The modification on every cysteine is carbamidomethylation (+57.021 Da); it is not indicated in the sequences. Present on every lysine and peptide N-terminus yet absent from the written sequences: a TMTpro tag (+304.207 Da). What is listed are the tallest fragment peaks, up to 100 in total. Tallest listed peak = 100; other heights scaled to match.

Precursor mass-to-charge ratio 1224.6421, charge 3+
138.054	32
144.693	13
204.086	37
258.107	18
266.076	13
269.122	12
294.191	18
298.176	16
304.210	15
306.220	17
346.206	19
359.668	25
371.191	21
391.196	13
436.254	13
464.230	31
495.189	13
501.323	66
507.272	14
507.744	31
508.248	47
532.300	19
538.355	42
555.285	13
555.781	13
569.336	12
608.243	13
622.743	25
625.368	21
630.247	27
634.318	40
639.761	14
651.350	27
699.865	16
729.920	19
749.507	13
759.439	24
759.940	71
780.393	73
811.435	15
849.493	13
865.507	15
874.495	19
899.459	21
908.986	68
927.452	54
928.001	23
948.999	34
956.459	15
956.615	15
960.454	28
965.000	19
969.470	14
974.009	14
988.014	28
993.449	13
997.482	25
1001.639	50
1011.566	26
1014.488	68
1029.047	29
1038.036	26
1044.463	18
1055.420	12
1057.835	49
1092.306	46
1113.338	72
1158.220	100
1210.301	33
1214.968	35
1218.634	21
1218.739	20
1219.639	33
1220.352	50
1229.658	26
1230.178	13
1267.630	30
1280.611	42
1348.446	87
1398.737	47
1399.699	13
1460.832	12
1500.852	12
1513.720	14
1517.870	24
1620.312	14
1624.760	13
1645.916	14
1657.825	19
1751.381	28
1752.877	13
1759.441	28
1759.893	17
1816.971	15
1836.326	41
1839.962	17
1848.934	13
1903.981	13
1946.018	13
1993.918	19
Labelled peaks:
m/z 538.355: y_2+ +SK
m/z 1001.639: y_6+
m/z 501.323: y_6++
m/z 1460.832: y_11+
m/z 1517.870: y_12+ +G
m/z 759.439: y_12++
m/z 1816.971: y_15+ +PSN[Deamidated]
m/z 908.986: y_15++
m/z 1946.018: y_16+ +E
m/z 1229.658: y_21++
m/z 651.350: b_3+ +SQM
m/z 780.393: b_4+ +E
m/z 927.452: b_5+ +F
m/z 1014.488: b_6+ +S
m/z 1398.737: b_10+
m/z 1500.852: y_12-NH3+
m/z 965.000: y_16-NH3++
m/z 1029.047: y_17-NH3++
m/z 634.318: b_3-NH3+
m/z 997.482: b_6-NH3+
m/z 1267.630: b_9-H2O+
m/z 899.459: a_5+
m/z 1218.634: precursor-H2O+++
m/z 298.176: int. PLS
m/z 371.191: int. IQE
m/z 495.189: int. MEFS
First choice: SQMEFSISALSIQEPSN[Deamidated]GTAASEPRPLSK
Estimated confidence: 0.85
Runners-up: anything else, probability 0.15
Formula: C146[13C]14H261N37[15N]4O54S
Matched intensity: 32%
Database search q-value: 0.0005
Protein match: Uncharacterized protein C1orf198 (C1orf198, Q9H425)
Location: 129-157
Stretches of unproven order: S1-M3, I7-S8, A9-L10, S11-Q13, P15-N17, T19-E23, P24-L27, S28-K29

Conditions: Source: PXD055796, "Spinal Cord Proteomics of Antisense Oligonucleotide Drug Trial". Source species: Homo sapiens. Sample details: run type: fraction series; material: spinal cord tissue; extract: high-pH reversed-phase peptide fraction; fraction: 87. The digest was prepared with trypsin. Acquisition: HCD on Orbitrap Astral.